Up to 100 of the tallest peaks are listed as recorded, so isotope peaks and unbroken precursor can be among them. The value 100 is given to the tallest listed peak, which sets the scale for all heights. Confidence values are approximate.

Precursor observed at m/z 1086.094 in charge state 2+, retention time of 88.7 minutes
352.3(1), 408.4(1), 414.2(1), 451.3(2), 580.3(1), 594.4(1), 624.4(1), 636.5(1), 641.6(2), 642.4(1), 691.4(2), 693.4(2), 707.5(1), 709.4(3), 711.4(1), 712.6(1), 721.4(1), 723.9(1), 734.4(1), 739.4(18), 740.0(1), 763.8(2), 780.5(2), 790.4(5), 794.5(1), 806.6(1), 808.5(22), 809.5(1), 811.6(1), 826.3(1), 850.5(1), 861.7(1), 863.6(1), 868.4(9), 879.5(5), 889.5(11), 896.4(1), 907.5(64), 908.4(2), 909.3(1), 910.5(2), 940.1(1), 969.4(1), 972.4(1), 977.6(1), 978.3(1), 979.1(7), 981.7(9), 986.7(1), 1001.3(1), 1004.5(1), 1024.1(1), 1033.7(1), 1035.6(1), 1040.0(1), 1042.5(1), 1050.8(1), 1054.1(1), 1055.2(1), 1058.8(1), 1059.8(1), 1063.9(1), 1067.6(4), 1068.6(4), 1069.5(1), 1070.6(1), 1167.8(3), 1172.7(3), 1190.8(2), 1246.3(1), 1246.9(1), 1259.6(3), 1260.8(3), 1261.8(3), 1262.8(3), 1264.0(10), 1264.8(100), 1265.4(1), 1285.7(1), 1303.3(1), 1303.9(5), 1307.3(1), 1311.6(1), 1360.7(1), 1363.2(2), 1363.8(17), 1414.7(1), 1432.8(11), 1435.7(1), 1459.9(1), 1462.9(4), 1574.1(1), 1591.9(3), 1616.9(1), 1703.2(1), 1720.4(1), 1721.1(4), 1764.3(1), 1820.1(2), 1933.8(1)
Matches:
  TLHVEEVVPSVIEPSFGLGR[+6.0201] - 0.99
Mods: a heavy SILAC label on R20
Share of listed intensity explained: 78%
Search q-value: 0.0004
Taxon: Mus musculus
Ions assigned:
  709.4 b6
  739.4 y7
  790.4 b7-H2O
  808.5 b7
  809.5 b7 isotope
  868.4 y8
  879.5 a8
  889.5 b8-H2O
  907.5 b8
  908.4 b8 isotope
  910.5 y17++
  979.1 y18++
  981.7 y9
  1167.8 y11
  1172.7 b11-H2O
  1190.8 b11
  1264.8 y12
  1303.9 b12
  1363.8 y13
  1432.8 b13
  1462.9 y14
  1591.9 y15
  1721.1 y16
  1820.1 y17

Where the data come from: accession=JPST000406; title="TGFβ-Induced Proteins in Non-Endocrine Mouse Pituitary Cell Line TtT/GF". The material is from Mus musculus. The sample: strain: TtT/GF; material: cultured cells; silac mix: vehicle (light) and TGFβ (heavy); fraction: fraction 5. Proteins were subjected to digestion with trypsin. The instrument used was LTQ Orbitrap. MS2 resolution: low (0.5 m/z tolerance).